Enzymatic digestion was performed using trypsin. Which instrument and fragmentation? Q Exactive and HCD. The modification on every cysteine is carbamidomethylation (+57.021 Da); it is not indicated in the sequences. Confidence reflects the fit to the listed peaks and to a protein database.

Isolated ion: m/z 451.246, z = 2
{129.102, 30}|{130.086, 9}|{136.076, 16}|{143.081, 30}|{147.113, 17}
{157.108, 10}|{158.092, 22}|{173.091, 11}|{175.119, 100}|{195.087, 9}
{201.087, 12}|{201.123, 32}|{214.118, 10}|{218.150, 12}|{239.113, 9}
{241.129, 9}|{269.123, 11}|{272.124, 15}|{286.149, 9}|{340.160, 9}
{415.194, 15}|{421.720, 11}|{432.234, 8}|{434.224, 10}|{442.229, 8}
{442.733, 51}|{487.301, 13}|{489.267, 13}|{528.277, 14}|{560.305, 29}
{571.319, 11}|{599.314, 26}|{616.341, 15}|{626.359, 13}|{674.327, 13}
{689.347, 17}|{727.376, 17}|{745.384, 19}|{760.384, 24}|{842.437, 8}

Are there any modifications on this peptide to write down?
Negative.

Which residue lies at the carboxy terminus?
Arginine, R.

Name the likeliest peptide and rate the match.
REELAQR, 99%

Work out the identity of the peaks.
157.108 = y1-H2O+, 158.092 = y1-NH3+, 175.119 = y1+, 269.123 = b2-NH3+, 286.149 = b2+, 415.194 = b3+, 442.229 = int ELAQ, 442.733 = prec-NH3++, 487.301 = y4+, 528.277 = b4+, 571.319 = a5+, 599.314 = b5+, 616.341 = y5+, 727.376 = b6+, 745.384 = y6+

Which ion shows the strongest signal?
m/z 175.119 = y1+; the last residue (R), charge 1+.